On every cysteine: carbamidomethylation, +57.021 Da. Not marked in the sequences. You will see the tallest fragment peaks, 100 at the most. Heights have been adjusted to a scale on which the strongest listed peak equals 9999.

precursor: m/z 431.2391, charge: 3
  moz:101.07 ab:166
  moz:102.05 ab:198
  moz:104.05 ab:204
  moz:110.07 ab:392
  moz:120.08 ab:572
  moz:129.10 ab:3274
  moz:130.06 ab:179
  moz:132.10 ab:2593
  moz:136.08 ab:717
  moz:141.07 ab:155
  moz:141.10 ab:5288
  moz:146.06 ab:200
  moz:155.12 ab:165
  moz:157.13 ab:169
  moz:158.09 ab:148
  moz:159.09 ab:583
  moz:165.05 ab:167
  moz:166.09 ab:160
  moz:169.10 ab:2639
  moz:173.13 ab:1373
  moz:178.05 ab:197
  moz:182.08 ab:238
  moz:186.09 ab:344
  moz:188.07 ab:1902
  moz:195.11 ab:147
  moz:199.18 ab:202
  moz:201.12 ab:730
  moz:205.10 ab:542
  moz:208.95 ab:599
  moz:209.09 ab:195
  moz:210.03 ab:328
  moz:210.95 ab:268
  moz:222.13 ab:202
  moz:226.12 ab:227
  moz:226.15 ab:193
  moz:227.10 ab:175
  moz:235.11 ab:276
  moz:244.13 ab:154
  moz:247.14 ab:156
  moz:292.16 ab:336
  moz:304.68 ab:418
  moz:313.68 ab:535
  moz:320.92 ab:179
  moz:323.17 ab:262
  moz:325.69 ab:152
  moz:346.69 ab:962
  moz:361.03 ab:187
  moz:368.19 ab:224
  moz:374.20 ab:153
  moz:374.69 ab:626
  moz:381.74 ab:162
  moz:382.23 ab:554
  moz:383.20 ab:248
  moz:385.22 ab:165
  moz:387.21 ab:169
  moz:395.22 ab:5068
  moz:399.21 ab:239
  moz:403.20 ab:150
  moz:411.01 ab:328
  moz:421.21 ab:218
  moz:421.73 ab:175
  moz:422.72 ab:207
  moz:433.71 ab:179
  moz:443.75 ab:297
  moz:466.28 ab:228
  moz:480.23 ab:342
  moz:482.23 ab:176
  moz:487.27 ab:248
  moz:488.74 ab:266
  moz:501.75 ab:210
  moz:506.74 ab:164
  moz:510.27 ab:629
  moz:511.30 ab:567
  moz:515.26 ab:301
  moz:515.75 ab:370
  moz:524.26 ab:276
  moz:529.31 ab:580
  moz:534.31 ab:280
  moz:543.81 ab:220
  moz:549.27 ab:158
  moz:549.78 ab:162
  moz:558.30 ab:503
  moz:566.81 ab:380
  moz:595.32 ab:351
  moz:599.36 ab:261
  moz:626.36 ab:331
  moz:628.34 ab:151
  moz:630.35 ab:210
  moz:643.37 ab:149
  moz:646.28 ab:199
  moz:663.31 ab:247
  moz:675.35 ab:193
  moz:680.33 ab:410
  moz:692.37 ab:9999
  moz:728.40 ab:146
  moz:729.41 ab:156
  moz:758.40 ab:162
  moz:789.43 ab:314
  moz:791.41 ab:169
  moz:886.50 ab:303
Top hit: KYEQNKANALL
Match confidence: 90%
Monoisotopic mass: 1290.6932 Da
Bond coverage: 8 of 10
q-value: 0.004
Residues whose order the peaks leave open: K1-Y2, A7-N8
Fragment matches:
- 132.10: y_1
- 292.16: b_2
- 421.21: b_3
- 549.27: b_4
- 663.31: b_5
- 791.41: b_6
- 488.74: b_8(2+)
- 524.26: b_9(2+)
- 403.20: b_3-H2O
- 646.28: b_5-NH3
- 387.21: b_6-H2O(2+)
- 422.72: b_7-H2O(2+)
- 480.23: b_8-NH3(2+)
- 515.26: b_9-H2O(2+)
- 515.75: b_9-NH3(2+)
- 101.07: Imm-Q
- 102.05: Imm-E
- 136.08: Imm-Y

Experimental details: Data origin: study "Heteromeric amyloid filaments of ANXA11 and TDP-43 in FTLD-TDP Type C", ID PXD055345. This sample is of Homo sapiens origin. Sample conditions: material: prefrontal cortex, sarkosyl-insoluble filament extract; clinical group: FTLD-TDP type C; extract: sarkosyl-insoluble, chymotrypsin digest; fraction: 2. The protein sample was treated with chymotrypsin for digestion. Setup: Q Exactive Plus, HCD.